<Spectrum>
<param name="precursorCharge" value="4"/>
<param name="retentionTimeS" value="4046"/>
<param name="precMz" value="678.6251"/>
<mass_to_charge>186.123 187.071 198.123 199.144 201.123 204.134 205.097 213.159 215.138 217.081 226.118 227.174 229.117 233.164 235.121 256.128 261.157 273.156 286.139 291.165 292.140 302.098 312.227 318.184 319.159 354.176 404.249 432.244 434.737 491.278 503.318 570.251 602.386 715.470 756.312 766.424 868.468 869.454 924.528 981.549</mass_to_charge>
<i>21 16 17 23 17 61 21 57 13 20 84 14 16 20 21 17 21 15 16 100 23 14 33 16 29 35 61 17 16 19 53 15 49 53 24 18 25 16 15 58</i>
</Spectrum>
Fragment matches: {"204.134": "y2", "291.165": "y3", "404.249": "y4", "503.318": "y5", "602.386": "y6", "715.470": "y7", "273.156": "b2", "868.468": "b7", "434.737": "b7++", "981.549": "b8", "491.278": "b8++", "186.123": "y2-H2O", "256.128": "b2-NH3", "187.071": "DA internal", "198.123": "PQ-CO internal", "199.144": "VV internal", "201.123": "LS internal", "213.159": "LV internal", "215.138": "TI internal", "217.081": "TD internal", "226.118": "PQ internal", "227.174": "IL internal", "233.164": "IF-CO internal", "261.157": "IF internal", "302.098": "DAD internal", "312.227": "LVV internal", "354.176": "PQQ internal", "570.251": "PQQTD internal"}
Proposed sequence: SK(+57.02)PHTIFLPQQTDADFILVVLSGK, less likely, 20%; else SKPH(+57.02)TIFLPQQTDADFILVVLSGK, less likely, 15%; else (+57.02)-SKPHTIFLPQQTDADFILVVLSGK, less likely, 5%
The peaks do not settle the modification site.

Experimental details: Protease used: trypsin. These are HCD spectra.